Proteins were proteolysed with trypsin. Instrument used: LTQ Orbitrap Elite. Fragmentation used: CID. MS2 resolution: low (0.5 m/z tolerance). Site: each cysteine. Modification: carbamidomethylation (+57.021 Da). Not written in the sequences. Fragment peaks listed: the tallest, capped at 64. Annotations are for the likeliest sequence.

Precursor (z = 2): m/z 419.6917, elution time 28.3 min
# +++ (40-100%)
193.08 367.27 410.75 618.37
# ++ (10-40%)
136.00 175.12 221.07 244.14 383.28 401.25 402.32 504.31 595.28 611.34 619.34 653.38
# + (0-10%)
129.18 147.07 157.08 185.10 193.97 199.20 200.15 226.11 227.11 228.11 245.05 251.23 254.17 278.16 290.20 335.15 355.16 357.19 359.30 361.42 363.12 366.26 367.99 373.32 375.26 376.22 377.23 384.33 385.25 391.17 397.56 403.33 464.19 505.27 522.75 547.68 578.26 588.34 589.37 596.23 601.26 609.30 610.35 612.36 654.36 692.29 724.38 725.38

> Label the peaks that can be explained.
129.18 y1-H2O+, 136.00 imm Y, 147.07 y1+, 193.08 a2+, 221.07 b2+, 244.14 y2+, 335.15 b3+, 375.26 y3+, 376.22 y3+ isotope, 410.75 parent-H2O++, 464.19 b4+, 504.31 y4+, 505.27 y4+ isotope, 578.26 b5-NH3+, 595.28 b5+, 596.23 b5+ isotope, 618.37 y5+, 619.34 y5+ isotope, 692.29 b6+

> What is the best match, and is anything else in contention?
GYNEMPK
Estimated confidence: 99%
Runners-up: nothing close

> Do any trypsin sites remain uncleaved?
The peptide contains none.

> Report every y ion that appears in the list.
y1, y2, y3, y4 and y5.

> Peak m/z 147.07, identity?
Ion: y1+. m/z: 147.07. Corresponds to the last residue (K), charge 1+.

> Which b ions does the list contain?
b2, b3, b4, b5 and b6.